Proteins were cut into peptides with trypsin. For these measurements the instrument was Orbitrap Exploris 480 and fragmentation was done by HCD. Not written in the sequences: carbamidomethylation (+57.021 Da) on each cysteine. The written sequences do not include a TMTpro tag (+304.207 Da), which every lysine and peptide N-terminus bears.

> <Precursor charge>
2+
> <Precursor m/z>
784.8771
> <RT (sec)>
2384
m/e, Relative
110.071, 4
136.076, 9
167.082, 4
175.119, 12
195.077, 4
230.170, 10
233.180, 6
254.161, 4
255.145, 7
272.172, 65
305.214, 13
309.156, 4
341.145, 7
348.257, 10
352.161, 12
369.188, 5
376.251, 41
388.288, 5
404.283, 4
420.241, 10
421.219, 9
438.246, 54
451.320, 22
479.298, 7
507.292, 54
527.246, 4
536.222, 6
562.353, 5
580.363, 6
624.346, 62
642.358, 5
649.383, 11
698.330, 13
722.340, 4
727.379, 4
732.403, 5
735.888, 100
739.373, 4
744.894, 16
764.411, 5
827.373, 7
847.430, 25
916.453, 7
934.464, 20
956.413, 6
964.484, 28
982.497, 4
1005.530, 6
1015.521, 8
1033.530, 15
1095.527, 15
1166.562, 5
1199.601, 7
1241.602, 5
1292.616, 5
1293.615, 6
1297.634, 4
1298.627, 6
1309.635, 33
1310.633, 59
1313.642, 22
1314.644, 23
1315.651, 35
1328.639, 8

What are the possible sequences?
AMPQDSVPS(+79.97)PR
P(correct): 0.99

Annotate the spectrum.
precursor-H3PO4²⁺ at 735.89 | y2 at 272.17 | y6-H3PO4 at 624.35 | b2 at 507.29 | y4-H3PO4 at 438.25 | b1 at 376.25 | y9-H3PO4 at 964.48 | b5 at 847.43 | b6 at 934.46 | y10-H3PO4 at 1095.53 | b7 at 1033.53 | whole tag at 305.21 | y1 at 175.12 | a1 at 348.26 | b7-H2O at 1015.52 | b9-H3PO4 at 1199.60 | b6-H2O at 916.45 | internal-PQD at 341.15 | a2 at 479.30 | y2-NH3 at 255.15 | a7 at 1005.53 | y4 at 536.22 | b4 at 732.40 | y2-H2O at 254.16 | internal-PQDSV at 527.25 | y7-H3PO4 at 739.37

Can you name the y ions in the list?
y1, y2 and y4.

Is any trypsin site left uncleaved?
No.